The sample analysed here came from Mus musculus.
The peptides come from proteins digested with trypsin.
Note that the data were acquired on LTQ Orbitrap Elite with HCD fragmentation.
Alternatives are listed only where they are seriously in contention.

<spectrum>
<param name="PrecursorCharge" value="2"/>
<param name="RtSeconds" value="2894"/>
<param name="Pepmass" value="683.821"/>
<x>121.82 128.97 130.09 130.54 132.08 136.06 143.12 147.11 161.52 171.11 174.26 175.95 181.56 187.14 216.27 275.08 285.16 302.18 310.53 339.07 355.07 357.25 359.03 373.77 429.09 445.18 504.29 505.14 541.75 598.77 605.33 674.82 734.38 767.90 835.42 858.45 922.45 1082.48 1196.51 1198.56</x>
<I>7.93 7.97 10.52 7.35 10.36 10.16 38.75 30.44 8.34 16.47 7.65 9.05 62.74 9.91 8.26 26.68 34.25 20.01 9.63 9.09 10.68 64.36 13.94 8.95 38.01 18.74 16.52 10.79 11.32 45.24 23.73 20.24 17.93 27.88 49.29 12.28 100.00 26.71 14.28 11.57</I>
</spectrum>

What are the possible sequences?
GLNC(+57.02)STETM(+15.99)PIK - almost certain

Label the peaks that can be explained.
130.09 [y1-NH3], 143.12 [a2], 147.11 [y1], 171.11 [b2], 275.08 [internal NC(+57.02)], 285.16 [b3], 357.25 [y3], 445.18 [b4], 504.29 [y4], 541.75 [y9²⁺], 598.77 [y10²⁺], 605.33 [y5], 674.82 [precursor-H2O²⁺], 734.38 [y6], 835.42 [y7], 858.45 [y8-CH4SO], 922.45 [y8], 1082.48 [y9], 1196.51 [y10]